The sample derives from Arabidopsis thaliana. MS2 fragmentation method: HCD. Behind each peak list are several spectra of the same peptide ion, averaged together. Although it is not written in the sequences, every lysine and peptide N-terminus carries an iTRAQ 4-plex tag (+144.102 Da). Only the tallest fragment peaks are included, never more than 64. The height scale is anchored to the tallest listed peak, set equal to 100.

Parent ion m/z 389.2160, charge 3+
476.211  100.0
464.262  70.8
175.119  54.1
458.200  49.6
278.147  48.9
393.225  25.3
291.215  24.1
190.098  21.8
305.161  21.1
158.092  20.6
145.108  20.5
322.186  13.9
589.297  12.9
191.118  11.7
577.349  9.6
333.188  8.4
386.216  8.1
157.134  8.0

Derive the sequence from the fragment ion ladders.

With a charge of 3+, the precursor at m/z 389.2160 amounts to 1164.626 Da as a neutral molecule.

y-ion ladder, read starting at the C-terminus, from H2O plus a proton (19.018):
y1 175.119: +156.101 = R
y2 322.186: +147.067 = F
y3 393.225: +71.039 = A
y4 464.262: +71.037 = A
y5 577.349: +113.087 = L/I
From: last y ion; to: whole peptide (MH+); difference: 588.28 = a gap, left open

b series | from N-terminus | start H+ (1.007):
b(n) 476.211: +475.204 = a gap, left open
b(n) 589.297: +113.086 = L/I

So far the sequence reads <475.204>LLAAFR, with masses in place of the unread parts. L stands for leucine or isoleucine, which have the same mass.

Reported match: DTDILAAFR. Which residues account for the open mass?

475.204 Da is (+144.10)-DTD, whose residues add up to 475.204.
Peptide mass: 1164.626 Da (calculated).

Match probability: 0.99
Fragment annotation: 175.119 [y1], 322.186 [y2], 393.225 [y3], 464.262 [y4], 577.349 [y5], 476.211 [b3], 589.297 [b4], 158.092 [y1-NH3], 305.161 [y2-NH3], 458.200 [b3-H2O], 333.188 [a2], 145.108 [whole tag]